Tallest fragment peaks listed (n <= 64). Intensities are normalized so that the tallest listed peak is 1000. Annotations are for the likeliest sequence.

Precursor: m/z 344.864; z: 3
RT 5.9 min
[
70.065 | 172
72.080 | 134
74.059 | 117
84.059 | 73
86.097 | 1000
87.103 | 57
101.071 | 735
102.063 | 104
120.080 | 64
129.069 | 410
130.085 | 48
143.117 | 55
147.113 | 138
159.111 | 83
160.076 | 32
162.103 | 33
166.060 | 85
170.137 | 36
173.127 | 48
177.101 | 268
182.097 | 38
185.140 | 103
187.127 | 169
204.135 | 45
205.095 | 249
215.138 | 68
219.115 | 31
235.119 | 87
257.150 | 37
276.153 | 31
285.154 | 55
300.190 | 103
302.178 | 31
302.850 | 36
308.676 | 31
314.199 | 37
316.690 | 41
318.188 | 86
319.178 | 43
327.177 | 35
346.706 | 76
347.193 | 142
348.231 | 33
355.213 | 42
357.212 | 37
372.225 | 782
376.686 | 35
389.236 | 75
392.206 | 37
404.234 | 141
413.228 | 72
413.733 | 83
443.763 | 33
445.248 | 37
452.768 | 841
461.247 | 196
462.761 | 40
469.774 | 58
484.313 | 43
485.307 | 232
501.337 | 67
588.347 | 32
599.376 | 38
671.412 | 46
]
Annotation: y1 +K (147.113); y1^2 (74.059); y2 +E (276.153); y3 +I (389.236); y5 +PL (599.376); y5^2 (300.190); y7^2 +HA (404.234); y8^2 +P (452.768); y8^3 (302.178); y1-NH3 (130.085); y4-H2O (484.313); y8-H2O^2 (443.763); a2 (101.071); int(PH) (235.119); immonium P (70.065); immonium L/I (86.097)
Leading candidate: GAPHAPLIEK
Posterior probability: 65%
Other contenders: GAPHAPLLEK (prob. 30%)
Neutral mass: 1031.570 Da

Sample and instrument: Organism: Pseudomonas putida KT2440. Sample details: strain: KT2440; material: cell pellet; time: 10 hours. Digestion of the proteins employed trypsin. MS used: 6550 iFunnel Q-TOF LC/MS.